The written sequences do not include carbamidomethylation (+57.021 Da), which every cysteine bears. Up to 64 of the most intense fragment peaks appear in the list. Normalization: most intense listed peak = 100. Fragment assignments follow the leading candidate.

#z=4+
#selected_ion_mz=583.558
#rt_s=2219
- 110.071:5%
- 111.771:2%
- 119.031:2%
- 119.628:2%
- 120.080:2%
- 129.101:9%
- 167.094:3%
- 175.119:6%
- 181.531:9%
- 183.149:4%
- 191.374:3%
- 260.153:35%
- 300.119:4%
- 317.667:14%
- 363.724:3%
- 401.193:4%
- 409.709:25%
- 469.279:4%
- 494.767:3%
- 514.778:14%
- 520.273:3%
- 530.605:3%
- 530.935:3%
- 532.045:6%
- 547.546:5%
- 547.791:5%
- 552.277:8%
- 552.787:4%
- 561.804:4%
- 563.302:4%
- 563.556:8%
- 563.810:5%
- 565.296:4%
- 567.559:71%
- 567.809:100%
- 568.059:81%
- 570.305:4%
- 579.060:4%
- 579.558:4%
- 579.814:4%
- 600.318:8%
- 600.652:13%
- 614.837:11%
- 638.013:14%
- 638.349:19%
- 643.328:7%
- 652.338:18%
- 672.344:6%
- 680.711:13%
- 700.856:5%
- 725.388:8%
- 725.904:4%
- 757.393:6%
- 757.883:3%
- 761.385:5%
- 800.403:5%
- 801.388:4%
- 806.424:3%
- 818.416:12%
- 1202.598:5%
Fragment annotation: 175.119 = y1; 260.153 = y4^2; 317.667 = y5^2; 818.416 = y7; 409.709 = y7^2; 514.778 = y9^2; 565.296 = y10^2; 614.837 = y11^2; 672.344 = y12^2; 600.318 = y16^3; 638.013 = y17^3; 680.711 = y18^3; 547.546 = y19^4; 494.767 = b9^2; 552.277 = b10^2; 652.338 = b12^2; 700.856 = b13^2; 800.403 = y7-H2O; 801.388 = y7-NH3; 401.193 = y7-NH3^2; 469.279 = b5-CH4SO; 643.328 = b12-H2O^2; 567.559 = p-CH4SO^4; 579.060 = p-H2O^4; 300.119 = internal PSD; 567.809 = p-CH4SO^4+i; 568.059 = p-CH4SO^4+2i; 600.652 = y16^3+i; 638.349 = y17^3+i
Plausible peptides:
1) SGM(ox)KIGRIEDVTPIPSDSTRR	0.99
Modifications: oxidation on M3 | Elemental formula: C96H167N31O34S | Calculated monoisotopic mass: 2330.2012 Da | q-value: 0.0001 | Taxon: Homo sapiens | Measured neutral mass: 2330.203 Da

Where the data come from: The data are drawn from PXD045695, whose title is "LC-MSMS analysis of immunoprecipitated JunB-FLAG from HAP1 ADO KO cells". The sample was prepared from Homo sapiens. Recorded for this sample: strain: HAP1; material: cells; genotype: ADO knockout, transfected with JUNB-FLAG plasmid; health: chronic myelogenous leukemia derived cell line; treatment: non-targeting control siRNA; dose: 25 nM siRNA; medium: IMDM; extract: JUNB-FLAG immunoprecipitation (Flag-Trap), Arg-C digest. How were the spectra acquired? On Orbitrap Eclipse, using HCD.